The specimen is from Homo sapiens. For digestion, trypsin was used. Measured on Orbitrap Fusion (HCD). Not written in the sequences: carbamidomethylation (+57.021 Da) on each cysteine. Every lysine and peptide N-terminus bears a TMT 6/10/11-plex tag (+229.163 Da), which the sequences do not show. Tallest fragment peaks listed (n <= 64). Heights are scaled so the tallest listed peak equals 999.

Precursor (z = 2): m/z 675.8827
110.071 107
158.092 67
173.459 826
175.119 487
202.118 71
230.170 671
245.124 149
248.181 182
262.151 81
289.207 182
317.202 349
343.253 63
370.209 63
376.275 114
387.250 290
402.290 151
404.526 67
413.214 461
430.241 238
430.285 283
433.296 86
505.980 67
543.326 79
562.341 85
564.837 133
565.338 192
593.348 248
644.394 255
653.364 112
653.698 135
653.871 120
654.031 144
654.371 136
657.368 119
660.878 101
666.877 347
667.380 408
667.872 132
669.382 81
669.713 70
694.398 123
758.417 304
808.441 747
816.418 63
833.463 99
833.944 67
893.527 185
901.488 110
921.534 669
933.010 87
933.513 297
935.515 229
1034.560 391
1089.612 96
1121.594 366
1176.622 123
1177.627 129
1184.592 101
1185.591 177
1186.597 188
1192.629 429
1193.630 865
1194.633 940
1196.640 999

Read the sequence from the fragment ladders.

Charge 2+ and m/z 675.8827 put the neutral mass of the precursor at 1349.751 Da.

y ions: C-terminus first, starting mass water plus a proton (19.018):
y1 175.119: +156.101 = R
y2 262.151: +87.032 = S
y4 430.241: +168.090 = maybe A + P; order not shown
y5 543.326: +113.085 = L/I
y6 657.368: +114.042 = N
y7 758.417: +101.049 = T
y9 1034.560: +276.143 = maybe L/I + Y; order not shown
Last y ion to MH+: 316.20 = S with the terminal +229.16

b series read N-terminus first; origin at a proton (1.007):
b1 317.202: +316.195 = S with the terminal +229.16
b2 430.285: +113.083 = L/I
b3 593.348: +163.063 = Y
b4 694.398: +101.050 = T
b5 808.441: +114.043 = N
b? 1089.612: +281.171 = a gap, left open
Remainder from the last b ion to MH+ minus water: 243.14 = maybe R + S; order not shown

That gives SLYTNL<168.090>SR; these steps do not settle the rest. I and L are not distinguished.

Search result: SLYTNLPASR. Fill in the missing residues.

PA weighs 168.090, for the gap of 168.090.
Peptide mass: 1349.751 Da (calculated).

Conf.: 99%
Labelled peaks: 158.09: y1-17, 175.12: y1, 230.17: whole tag, 245.12: y2-17, 262.15: y2, 289.21: a1, 317.20: b1, 402.29: a2, 413.21: y4-17, 430.24: y4, 430.29: b2, 543.33: y5, 593.35: b3, 657.37: y6, 666.88: prec-18(2+), 667.38: prec-18(2+) iso1, 694.40: b4, 758.42: y7, 808.44: b5, 1034.56: y9, 1089.61: b8